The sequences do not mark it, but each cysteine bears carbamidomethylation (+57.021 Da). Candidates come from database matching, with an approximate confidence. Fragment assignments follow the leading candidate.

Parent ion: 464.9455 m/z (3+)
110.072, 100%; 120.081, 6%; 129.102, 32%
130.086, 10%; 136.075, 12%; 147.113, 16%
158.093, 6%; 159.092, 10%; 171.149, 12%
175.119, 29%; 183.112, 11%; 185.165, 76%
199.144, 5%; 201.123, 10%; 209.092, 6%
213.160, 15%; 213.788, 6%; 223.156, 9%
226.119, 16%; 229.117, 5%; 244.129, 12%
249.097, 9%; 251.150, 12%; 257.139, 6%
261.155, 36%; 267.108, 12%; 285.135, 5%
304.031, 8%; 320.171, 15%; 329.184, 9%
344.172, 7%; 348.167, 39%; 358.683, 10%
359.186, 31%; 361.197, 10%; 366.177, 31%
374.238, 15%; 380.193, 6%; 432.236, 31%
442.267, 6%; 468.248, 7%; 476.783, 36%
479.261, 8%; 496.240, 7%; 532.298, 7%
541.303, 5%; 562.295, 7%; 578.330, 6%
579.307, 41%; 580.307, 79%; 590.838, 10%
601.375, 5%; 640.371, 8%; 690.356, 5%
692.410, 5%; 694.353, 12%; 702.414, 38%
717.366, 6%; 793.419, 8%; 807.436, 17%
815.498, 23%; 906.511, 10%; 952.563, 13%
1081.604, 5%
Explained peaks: 147.113 is y1 | 261.155 is y2 | 374.238 is y3 | 702.414 is y6 | 815.498 is y7 | 952.563 is y8 | 476.783 is y8(2+) | 1081.604 is y9 | 541.303 is y9(2+) | 590.838 is y10(2+) | 640.371 is y11(2+) | 213.160 is b2 | 578.330 is b5 | 906.511 is b8 | 129.102 is y1-H2O | 130.086 is y1-NH3 | 244.129 is y2-NH3 | 532.298 is y9-H2O(2+) | 185.165 is a2 | 171.149 is int VV-CO | 199.144 is int VV | 201.123 is int VE-CO | 223.156 is int HI-CO | 229.117 is int VE | 249.097 is int EH-H2O | 251.150 is int HI | 267.108 is int EH | 329.184 is int ITN | 348.167 is int VEH-H2O | 366.177 is int VEH | 380.193 is int EHI | 442.267 is int ITNI | 479.261 is int VEHI | 110.072 is imm(H)
Proposed peptide: LVVEHITNILNK
Confidence: confident, 99%
Modifications: none | Formula: C63H109N17O18 | Monoisotopic mass: 1391.8136 Da | Share of listed intensity explained: 60% | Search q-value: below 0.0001 | From protein: DNA polymerase III subunit gamma/tau (dnaX, A0AAI8MKR0) | Species: Helicobacter cinaedi

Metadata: The sample derives from Helicobacter cinaedi CCUG 18818 = ATCC BAA-847. Sample conditions: strain: ATCC BAA-847. Proteolysis was carried out with trypsin. Data were collected on Q Exactive HF.